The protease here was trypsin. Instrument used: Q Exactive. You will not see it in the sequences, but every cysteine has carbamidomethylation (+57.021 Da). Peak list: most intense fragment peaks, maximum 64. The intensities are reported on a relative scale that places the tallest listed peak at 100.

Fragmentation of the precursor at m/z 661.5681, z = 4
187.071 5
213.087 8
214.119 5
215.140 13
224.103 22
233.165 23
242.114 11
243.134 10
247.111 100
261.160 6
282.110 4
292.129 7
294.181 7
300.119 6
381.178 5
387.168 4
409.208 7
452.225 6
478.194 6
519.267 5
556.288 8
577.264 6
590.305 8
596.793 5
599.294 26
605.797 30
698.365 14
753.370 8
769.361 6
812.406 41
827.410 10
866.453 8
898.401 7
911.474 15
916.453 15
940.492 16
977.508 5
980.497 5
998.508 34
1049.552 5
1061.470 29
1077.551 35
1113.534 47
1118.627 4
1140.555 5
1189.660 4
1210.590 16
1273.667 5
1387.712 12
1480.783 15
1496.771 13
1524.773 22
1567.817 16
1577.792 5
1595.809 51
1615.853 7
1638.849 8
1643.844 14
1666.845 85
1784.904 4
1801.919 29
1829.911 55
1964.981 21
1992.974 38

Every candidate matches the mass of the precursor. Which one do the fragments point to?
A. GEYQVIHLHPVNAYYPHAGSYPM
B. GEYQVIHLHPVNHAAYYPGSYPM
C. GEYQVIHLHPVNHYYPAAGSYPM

Result: B, GEYQVIHLHPVNHAAYYPGSYPM.

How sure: confident
Marked peaks:
187.071 b2
214.119 int(VN)
224.103 int(PGS-H2O)
242.114 int(PGS)
247.111 y2
292.129 int(YQ)
478.194 b4
519.267 int(PVNHA)
556.288 b15(3+)
577.264 b5
590.305 int(PVNHAA)
827.410 b7
940.492 b8
1049.552 a9
1077.551 b9
1273.667 b11
1387.712 b12
1496.771 a13
1524.773 b13
1567.817 a14
1577.792 b14-H2O
1595.809 b14
1638.849 a15
1666.845 b15
1801.919 a16
1829.911 b16
1964.981 a17
1992.974 b17